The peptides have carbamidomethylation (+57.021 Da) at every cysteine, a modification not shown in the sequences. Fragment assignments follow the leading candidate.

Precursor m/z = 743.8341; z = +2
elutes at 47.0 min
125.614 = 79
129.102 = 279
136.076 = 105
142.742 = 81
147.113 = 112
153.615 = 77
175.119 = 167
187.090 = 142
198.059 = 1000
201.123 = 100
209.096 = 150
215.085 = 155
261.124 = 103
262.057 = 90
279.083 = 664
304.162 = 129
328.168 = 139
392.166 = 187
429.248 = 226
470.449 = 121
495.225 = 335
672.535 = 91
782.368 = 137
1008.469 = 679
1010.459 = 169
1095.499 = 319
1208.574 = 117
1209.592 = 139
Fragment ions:
147.113: y1
495.225: y4
782.368: y7
1008.469: y9
1095.499: y10
1208.574: y11
279.083: b2
392.166: b3
129.102: y1-H2O
215.085: b2-CH4SO
328.168: b3-CH4SO
201.123: internal LS
Peptide candidates: {"MM(+15.99)LSPETSVCSTK": "favoured, 70%", "M(+15.99)MLSPETSVCSTK": "outside chance, 30%"}

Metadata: Conditions of this sample: organism: Clostridium kluyveri-dominated enrichment culture; material: cell pellet; medium: mineral medium. Proteolytic enzyme: trypsin. Measured on Q Exactive (HCD).